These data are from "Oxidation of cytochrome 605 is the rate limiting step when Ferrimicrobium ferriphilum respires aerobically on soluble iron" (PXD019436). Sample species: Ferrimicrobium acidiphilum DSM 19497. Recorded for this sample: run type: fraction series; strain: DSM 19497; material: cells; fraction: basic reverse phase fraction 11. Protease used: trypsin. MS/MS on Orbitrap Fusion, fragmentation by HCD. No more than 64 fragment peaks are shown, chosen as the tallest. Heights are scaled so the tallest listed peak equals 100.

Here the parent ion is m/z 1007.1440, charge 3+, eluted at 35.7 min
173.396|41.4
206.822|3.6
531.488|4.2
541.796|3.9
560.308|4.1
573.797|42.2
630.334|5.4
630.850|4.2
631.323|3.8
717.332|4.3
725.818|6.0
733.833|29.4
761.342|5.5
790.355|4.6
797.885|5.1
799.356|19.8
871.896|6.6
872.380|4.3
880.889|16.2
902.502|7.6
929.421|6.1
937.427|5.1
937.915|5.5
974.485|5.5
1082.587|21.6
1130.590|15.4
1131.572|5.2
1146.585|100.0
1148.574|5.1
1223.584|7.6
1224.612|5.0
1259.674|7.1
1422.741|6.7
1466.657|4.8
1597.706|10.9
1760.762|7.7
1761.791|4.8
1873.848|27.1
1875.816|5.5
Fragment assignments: y5 at 560.308 | y9 at 902.502 | y11 +PM[Oxidation] at 1146.585 | y11++ at 573.797 | y12 +I at 1259.674 | y12++ at 630.334 | y13 +Y at 1422.741 | b10 at 1223.584 | b12 +NE at 1466.657 | b12++ at 733.833 | b13 +M at 1597.706 | b13++ at 799.356 | b14 +Y at 1760.762 | b14++ at 880.889 | b15 +I at 1873.848 | b15++ at 937.427 | y11-CH4SO at 1082.587 | y11-CH4SO++ at 541.796 | b6-H2O at 717.332 | b8-H2O at 929.421 | b13-H2O++ at 790.355 | b14-NH3++ at 872.380
Putative IDs:
  FTDQSRPDYINEMYIPM[Oxidation]GLTAENVAK (very likely)
Modified residues: oxidation on M17 | Theoretical neutral mass: 3018.4103 Da | Precursor mass error: -0.0 ppm | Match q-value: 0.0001 | Source protein: Beta-ketoadipyl-CoA thiolase (pcaF2, A0A0D8FSY7) | Organism: Ferrimicrobium acidiphilum | Measured neutral mass: 3018.410 Da | Order not fixed by the main ion series: F1-I10, N11-E12, P16-M17, G18-A21, E22-K26